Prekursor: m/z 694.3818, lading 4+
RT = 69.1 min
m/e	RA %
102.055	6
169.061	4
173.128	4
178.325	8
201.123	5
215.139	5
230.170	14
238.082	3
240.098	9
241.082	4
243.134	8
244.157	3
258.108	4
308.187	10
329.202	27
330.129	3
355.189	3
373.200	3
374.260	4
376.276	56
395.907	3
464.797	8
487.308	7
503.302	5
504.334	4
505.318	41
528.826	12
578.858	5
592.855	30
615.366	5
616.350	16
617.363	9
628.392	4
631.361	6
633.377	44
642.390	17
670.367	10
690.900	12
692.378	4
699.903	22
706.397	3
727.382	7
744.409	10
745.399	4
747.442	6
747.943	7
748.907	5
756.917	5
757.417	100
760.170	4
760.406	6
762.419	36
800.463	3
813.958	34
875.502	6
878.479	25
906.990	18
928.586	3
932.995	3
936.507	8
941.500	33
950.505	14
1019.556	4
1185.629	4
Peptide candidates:
1) INVK[+229.1629]LEQQTDDLEGSLEQEK[+229.1629] | 0.99
PTMs: a TMT 6/10/11-plex tag on K4 and a TMT 6/10/11-plex tag on K20
Molecular formula: C113[13C]8H202N28[15N]2O43
Calculated mass: 2773.4751 Da
Intensity explained: 73%
Source protein: Myosin, heavy polypeptide 13, skeletal muscle (Myh13, B1AR69)
Residues: 1027-1046
Organism: Mus musculus
Matched peaks: [(102.055, "imm. E"), (173.128, "SL-CO internal"), (201.123, "SL internal"), (215.139, "LE-CO internal"), (230.170, "cleaved tag"), (243.134, "LE internal"), (244.157, "y2-H2O++"), (258.108, "EQ internal"), (308.187, "y3-H2O++"), (373.200, "y4-NH3++"), (376.276, "y1+"), (487.308, "y2-H2O+"), (505.318, "y2+"), (615.366, "y3-H2O+"), (616.350, "y3-NH3+"), (631.361, "y9++"), (633.377, "y3+"), (642.390, "b9++"), (690.900, "b10-H2O++"), (699.903, "b10++"), (744.409, "y4-H2O+"), (745.399, "y4-NH3+"), (748.907, "b11-NH3++"), (757.417, "b11++"), (762.419, "y4+"), (813.958, "b12++"), (875.502, "y5+"), (878.479, "b13++"), (906.990, "b14++"), (941.500, "b15-H2O++"), (950.505, "b15++"), (1019.556, "y7+")]

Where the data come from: Sample species: Mus musculus. Recorded for this sample: strain: C57BL/6J; material: quadriceps muscle; extract: TiO2 phosphopeptide enrichment (acetyl-lysine flow-through); sex: male; mixed groups: young, aged, aged + Corylin, pooled reference. Enzyme: trypsin. For these measurements the instrument was Orbitrap Fusion Lumos.